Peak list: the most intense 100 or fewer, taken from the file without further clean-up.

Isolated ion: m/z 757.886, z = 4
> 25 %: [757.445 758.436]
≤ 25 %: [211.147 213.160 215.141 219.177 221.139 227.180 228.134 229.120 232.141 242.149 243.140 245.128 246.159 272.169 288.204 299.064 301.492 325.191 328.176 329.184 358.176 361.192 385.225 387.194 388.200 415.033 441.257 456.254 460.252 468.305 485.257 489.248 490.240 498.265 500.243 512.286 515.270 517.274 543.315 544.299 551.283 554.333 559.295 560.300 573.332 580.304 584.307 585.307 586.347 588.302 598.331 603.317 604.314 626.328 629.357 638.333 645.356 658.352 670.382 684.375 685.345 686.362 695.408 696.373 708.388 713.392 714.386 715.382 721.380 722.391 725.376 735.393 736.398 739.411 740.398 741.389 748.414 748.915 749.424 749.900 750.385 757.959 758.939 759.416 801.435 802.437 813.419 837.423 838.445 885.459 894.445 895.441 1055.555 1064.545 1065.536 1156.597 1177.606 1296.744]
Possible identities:
* SAIDYSDSAM[+15.9949]LQAQQLLLGLGSFLEDAR | 90%
Modified residues: oxidation on M10
Chemical formula: C131H210N34O46S
Bonds covered: 10 of 27
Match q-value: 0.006
Protein: Probable cysteine--tRNA ligase, mitochondrial (CARS2, Q9HA77)
Protein positions: 351-378
Taxon: Homo sapiens
Measured neutral mass: 3027.515 Da
Peak identities:
  246.159 y2
  272.169 b3
  361.192 y3
  387.194 b4
  388.200 b4 M+1
  490.240 y4
  580.304 y11-H2O 2+
  603.317 y5
  750.385 y6
  837.423 y7
  894.445 y8
  895.441 y8 M+1
  1064.545 y10

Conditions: Source species: Homo sapiens. The sample: material: kidney biopsy, formalin-fixed paraffin-embedded; clinical group: focal segmental glomerulosclerosis (children). The peptides result from digestion with trypsin. Instrument used: Q Exactive HF. Fragmentation used: HCD.